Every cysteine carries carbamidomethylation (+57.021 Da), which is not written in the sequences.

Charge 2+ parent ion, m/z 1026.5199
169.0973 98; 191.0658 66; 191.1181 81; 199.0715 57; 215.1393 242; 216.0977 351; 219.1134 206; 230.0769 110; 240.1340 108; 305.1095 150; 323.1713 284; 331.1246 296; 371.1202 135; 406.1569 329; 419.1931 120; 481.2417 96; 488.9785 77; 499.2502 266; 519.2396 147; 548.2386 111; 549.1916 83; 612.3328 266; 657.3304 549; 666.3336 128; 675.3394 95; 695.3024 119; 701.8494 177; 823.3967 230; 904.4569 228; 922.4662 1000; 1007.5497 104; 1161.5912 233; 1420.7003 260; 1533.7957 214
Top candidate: FAAEEFKVPAATSAIITNDG, probability 99%
Calculated mass: 2051.0211 Da
Source protein: Ubiquitin-fold modifier 1 (Ufm1, P61961)
Protein positions: 35-54
Protein's organism: Mus musculus
Measured neutral mass: 2051.025 Da
Fragment assignments:
PA internal: 169.0973
y2: 191.0658
a2: 191.1181
IT internal: 215.1393
TN internal: 216.0977
b2: 219.1134
ND internal: 230.0769
PAA internal: 240.1340
y3: 305.1095
TND internal: 331.1246
y4: 406.1569
b4: 419.1931
PAATSA internal: 499.2502
y5: 519.2396
b5: 548.2386
b13-H2O^2: 666.3336
b13^2: 675.3394
b6: 695.3024
b14-H2O^2: 701.8494
b7: 823.3967
b8-H2O: 904.4569
b8: 922.4662
b11: 1161.5912
b14: 1420.7003
b15: 1533.7957

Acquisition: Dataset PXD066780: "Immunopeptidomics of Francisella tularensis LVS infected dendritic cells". The peptides went into the measurement without being digested by a protease. Spectra from Q Exactive.